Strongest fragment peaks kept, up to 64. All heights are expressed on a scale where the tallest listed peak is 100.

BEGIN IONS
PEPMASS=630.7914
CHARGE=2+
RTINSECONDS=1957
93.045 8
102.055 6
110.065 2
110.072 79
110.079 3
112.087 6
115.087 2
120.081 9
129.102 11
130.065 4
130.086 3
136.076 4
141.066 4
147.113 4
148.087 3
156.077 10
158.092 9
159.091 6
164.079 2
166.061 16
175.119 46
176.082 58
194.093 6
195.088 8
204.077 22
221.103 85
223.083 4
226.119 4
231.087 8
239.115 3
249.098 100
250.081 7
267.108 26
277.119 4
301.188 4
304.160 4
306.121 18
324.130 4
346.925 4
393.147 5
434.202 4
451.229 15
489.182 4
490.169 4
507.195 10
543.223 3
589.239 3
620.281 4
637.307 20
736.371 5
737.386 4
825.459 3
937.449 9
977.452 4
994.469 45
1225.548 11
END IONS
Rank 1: EHGSNVWFER, very high, 99%
Modifications: none
Elemental formula: C56H77N17O17
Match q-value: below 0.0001
Assigned peaks: 102.055 a1, 110.072 immonium H, 112.087 immonium R-NH3, 120.081 immonium F, 158.092 y1-NH3, 159.091 immonium W, 175.119 y1, 195.088 int HG, 239.115 a2, 249.098 b2-H2O, 267.108 b2, 277.119 int FE, 304.160 y2, 306.121 b3-H2O, 324.130 b3, 393.147 b4-H2O, 434.202 y3-NH3, 451.229 y3, 507.195 b5-H2O, 620.281 y4-NH3, 637.307 y4, 736.371 y5, 937.449 y7, 977.452 y8-NH3, 994.469 y8

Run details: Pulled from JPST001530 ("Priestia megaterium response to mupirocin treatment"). Sample from Priestia megaterium NBRC 15308 = ATCC 14581. The sample: strain: NBRC 15308 (ATCC 14581). Proteins were subjected to digestion with trypsin. For these measurements the instrument was Q Exactive.